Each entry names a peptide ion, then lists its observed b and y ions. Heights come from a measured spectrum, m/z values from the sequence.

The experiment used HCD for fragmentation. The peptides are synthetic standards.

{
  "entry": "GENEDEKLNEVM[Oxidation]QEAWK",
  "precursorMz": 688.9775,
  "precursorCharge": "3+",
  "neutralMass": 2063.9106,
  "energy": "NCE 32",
  "mz_values": [147.113,187.071,301.114,333.192,404.229,430.157,454.221,533.272,632.306,661.330,696.353,760.874,808.366,818.388,882.909,907.434,939.931,1029.448,1036.477,1150.520,1158.491,1263.604],
  "intensity_values": [0.420,0.770,0.070,0.380,0.300,0.040,0.050,0.230,0.190,0.320,0.260,0.250,1.000,0.390,0.210,0.340,0.370,0.050,0.150,0.240,0.070,0.180],
  "annotation": ["y1","b2","b3","y2","y3","b4","y7^2","y4","y10^2","y5","y11^2","y12^2","y6","y13^2","y14^2","y7","y15^2","b9","y8","y9","b10","y10"]
}

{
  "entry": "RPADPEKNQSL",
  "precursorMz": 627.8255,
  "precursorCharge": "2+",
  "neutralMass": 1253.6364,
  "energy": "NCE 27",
  "mz_values": [347.193,440.225,454.733,461.235,501.249,518.762,562.278,666.321,794.416,815.426,908.458],
  "intensity_values": [0.053,1.000,0.053,0.053,0.053,0.316,0.368,0.211,0.211,0.684,0.105],
  "annotation": ["y3","b4","b8^2","y4","y9^2","b9^2","b10^2","b6","b7","y7","b8"]
}

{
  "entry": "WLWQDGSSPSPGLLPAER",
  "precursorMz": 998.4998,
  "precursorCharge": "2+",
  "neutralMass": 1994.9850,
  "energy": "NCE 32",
  "mz_values": [175.119,300.171,304.162,375.199,472.251,486.250,518.793,585.336,614.309,698.420,729.336,755.441,786.357,848.918,852.494,873.389,939.526,960.421,1036.579,1123.611,1210.643,1267.664,1382.691,1510.750,1696.829],
  "intensity_values": [0.130,0.380,0.030,0.030,0.900,0.100,0.010,0.240,0.040,0.020,0.040,0.040,0.010,0.040,0.480,0.010,0.090,0.010,1.000,0.360,0.160,0.470,0.470,0.230,0.110],
  "annotation": ["y1","b2","y2","y3","y4","b3","y10^2","y5","b4","y6","b5","y7","b6","y16^2","y8","b7","y9","b8","y10","y11","y12","y13","y14","y15","y16"]
}

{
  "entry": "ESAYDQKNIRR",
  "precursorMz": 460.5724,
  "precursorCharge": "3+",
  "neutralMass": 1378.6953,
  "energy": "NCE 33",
  "mz_values": [175.119,217.082,279.677,331.220,343.725,407.754,465.267,546.799,558.347,582.318,603.299,625.834,686.442],
  "intensity_values": [0.200,0.030,0.030,0.010,0.090,0.850,1.000,0.940,0.030,0.650,0.010,0.300,0.010],
  "annotation": ["y1","b2","y4^2","y2","y5^2","y6^2","y7^2","y8^2","y4","y9^2","b10^2","y10^2","y5"]
}

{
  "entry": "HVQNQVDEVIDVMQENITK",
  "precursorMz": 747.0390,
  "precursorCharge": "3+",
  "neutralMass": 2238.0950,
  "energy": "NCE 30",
  "mz_values": [147.113,237.135,248.160,304.151,353.685,361.245,365.193,411.199,432.218,475.287,475.720,525.254,604.330,607.295,706.363,732.389,821.390,863.429,950.433,962.498,1049.501,1077.525,1162.585,1190.609,1277.612],
  "intensity_values": [0.220,0.030,0.220,0.130,0.100,0.050,0.030,0.160,0.030,0.130,0.300,0.290,0.190,0.310,0.330,0.360,0.250,0.590,1.000,0.270,0.600,0.640,0.100,0.270,0.190],
  "annotation": ["y1","b2","y2","b5^2","b6^2","y3","b3","b7^2","y7^2","y4","b8^2","b9^2","y5","b5","b6","y6","b7","y7","b8","y8","b9","y9","b10","y10","b11"]
}

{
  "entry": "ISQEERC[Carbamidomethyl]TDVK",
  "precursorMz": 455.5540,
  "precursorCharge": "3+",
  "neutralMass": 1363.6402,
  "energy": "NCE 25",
  "mz_values": [147.113,201.123,246.181,454.219,518.740,560.240,582.769,626.285],
  "intensity_values": [0.030,0.060,0.180,0.020,0.040,0.040,0.260,1.000],
  "annotation": ["y1","b2","y2","y7^2","y8^2","b9^2","y9^2","y10^2"]
}

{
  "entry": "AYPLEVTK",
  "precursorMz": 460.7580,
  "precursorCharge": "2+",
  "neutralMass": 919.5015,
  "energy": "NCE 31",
  "mz_values": [147.113,235.108,248.160,343.708,347.229,425.239,476.271,589.356,686.408],
  "intensity_values": [0.070,0.120,0.110,0.950,0.130,0.020,0.250,0.260,1.000],
  "annotation": ["y1","b2","y2","y6^2","y3","y7^2","y4","y5","y6"]
}

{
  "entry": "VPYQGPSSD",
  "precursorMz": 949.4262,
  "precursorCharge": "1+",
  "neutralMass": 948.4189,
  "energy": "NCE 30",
  "mz_values": [197.128,360.192,405.162,462.183,488.250,545.272,590.242,753.305,850.358],
  "intensity_values": [0.390,0.160,0.640,0.800,0.780,0.540,0.500,0.190,1.000],
  "annotation": ["b2","b3","y4","y5","b4","b5","y6","y7","y8"]
}